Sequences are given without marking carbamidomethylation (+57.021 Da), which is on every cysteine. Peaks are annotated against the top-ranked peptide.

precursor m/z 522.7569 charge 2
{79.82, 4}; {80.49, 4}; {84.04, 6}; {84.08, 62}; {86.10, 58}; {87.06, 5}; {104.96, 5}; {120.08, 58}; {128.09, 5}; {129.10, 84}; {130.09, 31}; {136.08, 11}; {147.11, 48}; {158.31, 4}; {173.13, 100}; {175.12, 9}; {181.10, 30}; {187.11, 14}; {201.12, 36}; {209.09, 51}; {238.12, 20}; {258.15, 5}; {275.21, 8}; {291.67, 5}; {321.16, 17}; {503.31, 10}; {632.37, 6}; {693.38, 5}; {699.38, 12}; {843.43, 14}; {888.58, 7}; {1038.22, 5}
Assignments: {"y1 +K": 147.11, "y2 +K": 275.21, "y4 +DL": 503.31, "y5 +E": 632.37, "b2 +(pyro)-QP": 209.09, "y1-H2O": 129.10, "y1-NH3": 130.09, "a1": 84.04, "a2": 181.10, "a3": 238.12, "imm. K-NH3": 84.08, "imm. L/I": 86.10}
First choice: (pyro)-QPGM(ox)EDLKK
Confidence: probable, 85%
Alternatives: (pyro)-QP(ox)GMEDLKK, outside chance, 10%
Localization is not certain.
Formula: C44H73N11O16S; Monoisotopic mass: 1043.4957 Da; Error: +3.3 ppm; Intensity explained: 56%; Bonds covered: 5 of 8; Residues the ladder does not order: Q1-P2, G3-M4, D6-L7

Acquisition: Cleaved with trypsin. Instrument = Q Exactive Plus. Where isotope peaks gave a fragment's charge, it was converted to its singly charged m/z.